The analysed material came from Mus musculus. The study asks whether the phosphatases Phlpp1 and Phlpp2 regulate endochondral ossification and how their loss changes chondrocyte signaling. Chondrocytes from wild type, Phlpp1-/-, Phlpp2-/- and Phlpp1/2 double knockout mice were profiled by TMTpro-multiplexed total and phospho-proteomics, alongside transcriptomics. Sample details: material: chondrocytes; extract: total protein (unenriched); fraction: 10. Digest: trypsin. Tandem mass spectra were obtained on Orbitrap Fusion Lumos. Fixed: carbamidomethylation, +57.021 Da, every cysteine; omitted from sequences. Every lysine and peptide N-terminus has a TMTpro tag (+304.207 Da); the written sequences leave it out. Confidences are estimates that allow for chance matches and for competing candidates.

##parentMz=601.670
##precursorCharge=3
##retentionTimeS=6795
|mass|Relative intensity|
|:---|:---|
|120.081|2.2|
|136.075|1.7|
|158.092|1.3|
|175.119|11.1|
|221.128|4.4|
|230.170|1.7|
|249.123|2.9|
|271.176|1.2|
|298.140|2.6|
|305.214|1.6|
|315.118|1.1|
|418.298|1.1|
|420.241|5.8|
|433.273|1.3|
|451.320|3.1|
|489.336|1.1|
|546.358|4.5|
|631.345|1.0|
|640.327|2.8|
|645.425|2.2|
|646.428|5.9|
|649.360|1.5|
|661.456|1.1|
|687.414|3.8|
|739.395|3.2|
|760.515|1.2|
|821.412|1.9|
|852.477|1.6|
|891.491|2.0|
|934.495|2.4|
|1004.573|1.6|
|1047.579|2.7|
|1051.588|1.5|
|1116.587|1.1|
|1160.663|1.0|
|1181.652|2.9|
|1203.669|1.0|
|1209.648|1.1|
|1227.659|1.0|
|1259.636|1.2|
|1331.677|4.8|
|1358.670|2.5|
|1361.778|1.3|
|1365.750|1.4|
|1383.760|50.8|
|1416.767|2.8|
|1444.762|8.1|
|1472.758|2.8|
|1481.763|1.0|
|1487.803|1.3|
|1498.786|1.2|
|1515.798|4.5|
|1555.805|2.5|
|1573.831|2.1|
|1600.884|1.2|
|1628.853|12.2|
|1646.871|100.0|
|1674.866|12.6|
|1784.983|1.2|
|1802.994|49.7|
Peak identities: y1 +R = 175.119 | y7 = 687.414 | y13 = 1383.760 | b1 +D = 420.241 | b3 +YG = 640.327 | b4 +V = 739.395 | b5 +L = 852.477 | b7 +LE(+21.98) = 1116.587 | b10 +SAG = 1331.677 | b11 +I = 1444.762 | b12 +A = 1515.798 | y1-17 = 158.092 | y2-17 = 271.176 | y8-17 = 821.412 | y9-17 = 934.495 | y10-17 = 1047.579 | y12-17 = 1203.669 | y13-18 = 1365.750 | a11 = 1416.767 | a12 = 1487.803 | prec = 1802.994 | imm Y = 136.075 | intact tag = 305.214
Sequence: DYGVLLESAGIALR with a sodium ion in place of a proton (+21.982 Da); the site is not settled, highly likely
From protein: Thioredoxin-dependent peroxide reductase, mitochondrial (Prdx3, P20108); Residues: 172-185